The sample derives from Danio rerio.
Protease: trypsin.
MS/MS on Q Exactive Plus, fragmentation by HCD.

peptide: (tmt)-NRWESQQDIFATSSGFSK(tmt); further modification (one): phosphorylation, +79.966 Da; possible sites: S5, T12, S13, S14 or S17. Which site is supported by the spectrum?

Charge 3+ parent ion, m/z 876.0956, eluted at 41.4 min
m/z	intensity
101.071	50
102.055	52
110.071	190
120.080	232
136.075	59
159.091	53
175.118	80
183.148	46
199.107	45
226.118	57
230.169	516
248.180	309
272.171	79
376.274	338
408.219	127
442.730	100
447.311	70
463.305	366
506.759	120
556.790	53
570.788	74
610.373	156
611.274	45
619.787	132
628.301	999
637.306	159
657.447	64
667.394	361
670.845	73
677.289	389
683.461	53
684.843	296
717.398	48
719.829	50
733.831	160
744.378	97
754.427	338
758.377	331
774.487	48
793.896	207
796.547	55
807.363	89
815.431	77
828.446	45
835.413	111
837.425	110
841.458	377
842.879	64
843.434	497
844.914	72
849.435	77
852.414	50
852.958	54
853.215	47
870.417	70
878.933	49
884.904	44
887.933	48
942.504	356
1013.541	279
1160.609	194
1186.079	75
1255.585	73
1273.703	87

S5 fits b8 2+ at 677.289, y7 at 942.504 and y8 at 1013.541; the alternative, T12, fails to. Putting the modification on S5 matches b8 2+ at 677.289, y6 at 841.458 and y7 at 942.504; putting it on S13 does not. A fit to b8 2+ at 677.289, y6 at 841.458 and y7 at 942.504 is obtained with S5 and not with S14. Result: site S5, (tmt)-NRWES(ph)QQDIFATSSGFSK(tmt).

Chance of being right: 99%
Annotation: y1 +K(tmt) = 376.27 | y2 +S = 463.31 | y3 +F = 610.37 | y4 +G = 667.39 | y5 +S = 754.43 | y6 +S = 841.46 | y7 +T = 942.50 | y8 +A = 1013.54 | y9 +F = 1160.61 | y10 +I = 1273.70 | b4 = 815.43 | b4 2+ = 408.22 | b8 2+ = 677.29 | b9 2+ +I = 733.83 | b10 2+ +F = 807.36 | b11 2+ +A = 842.88 | b5-H3PO4 2+ = 442.73 | b6-H3PO4 2+ = 506.76 | b7-H3PO4 2+ = 570.79 | b8-H3PO4 = 1255.59 | b8-H3PO4 2+ = 628.30 | b9-H3PO4 2+ = 684.84 | b10-H3PO4 2+ = 758.38 | b11-H3PO4 2+ = 793.90 | b13-H3PO4 2+ = 887.93 | precursor-H3PO4 3+ = 843.43 | precursor-NH3 3+ = 870.42 | immonium Q = 101.07 | immonium E = 102.06 | immonium F = 120.08 | immonium W = 159.09 | cleaved tag = 230.17